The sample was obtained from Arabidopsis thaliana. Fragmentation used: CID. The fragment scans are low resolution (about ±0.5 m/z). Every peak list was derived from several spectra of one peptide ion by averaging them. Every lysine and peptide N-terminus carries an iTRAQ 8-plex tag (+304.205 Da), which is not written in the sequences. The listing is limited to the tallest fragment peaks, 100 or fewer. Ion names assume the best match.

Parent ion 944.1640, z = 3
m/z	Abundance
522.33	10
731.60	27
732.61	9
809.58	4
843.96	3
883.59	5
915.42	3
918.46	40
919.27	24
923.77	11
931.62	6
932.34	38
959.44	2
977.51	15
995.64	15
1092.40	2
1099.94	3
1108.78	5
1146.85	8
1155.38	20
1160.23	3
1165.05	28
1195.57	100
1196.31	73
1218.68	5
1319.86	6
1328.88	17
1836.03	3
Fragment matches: 522.33: y4, 995.64: y9, 1108.78: y10 +I, 731.60: b4, 1836.03: b15, 918.46: b15++, 1155.38: b20++, 1328.88: b23++ +VFT, 977.51: y9-H2O, 1218.68: y12-H2O, 1195.57: b21-H2O++, 1319.86: b23-H2O++, 732.61: b4 iso1
Peptide matches:
#1 ELAITPNSFSTEGAIIDSGTVFTR: uncertain, 60%
#2 another sequence or form: uncertain, 40%